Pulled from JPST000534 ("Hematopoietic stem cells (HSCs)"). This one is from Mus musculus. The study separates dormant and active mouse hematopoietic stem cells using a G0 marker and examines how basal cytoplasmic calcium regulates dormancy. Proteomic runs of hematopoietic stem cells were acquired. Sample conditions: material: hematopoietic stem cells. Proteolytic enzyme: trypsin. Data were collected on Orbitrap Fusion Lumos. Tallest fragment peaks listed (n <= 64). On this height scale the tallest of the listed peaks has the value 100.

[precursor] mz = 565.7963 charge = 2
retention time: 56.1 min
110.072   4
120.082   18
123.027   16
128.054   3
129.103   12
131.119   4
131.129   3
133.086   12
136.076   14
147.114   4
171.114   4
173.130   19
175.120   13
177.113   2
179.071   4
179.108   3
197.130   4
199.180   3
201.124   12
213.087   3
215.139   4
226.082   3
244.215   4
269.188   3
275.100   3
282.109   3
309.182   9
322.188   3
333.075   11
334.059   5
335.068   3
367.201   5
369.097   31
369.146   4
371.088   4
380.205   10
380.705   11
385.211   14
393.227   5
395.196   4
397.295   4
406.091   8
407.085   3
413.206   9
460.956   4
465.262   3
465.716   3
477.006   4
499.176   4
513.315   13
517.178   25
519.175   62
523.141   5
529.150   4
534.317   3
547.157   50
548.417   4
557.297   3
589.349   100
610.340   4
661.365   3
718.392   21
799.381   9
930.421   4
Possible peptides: {"[Gln->pyro-Glu]-QTSLEPVAFR": "99%"}
Formula: C51H79N13O16 | Monoisotopic mass: 1129.5768 Da | Precursor error: +1.1 ppm | Intensity explained: 30% | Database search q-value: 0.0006 | Source protein: Coronin-7 (Coro7, Q9D2V7) | Species: Mus musculus
Fragment ions: imm. F 120.082, y1 175.120, b2 213.087, b3-H2O 282.109, y2 322.188, a4 385.211, y3 393.227, b4-H2O 395.196, b4 413.206, y5 589.349, y6 718.392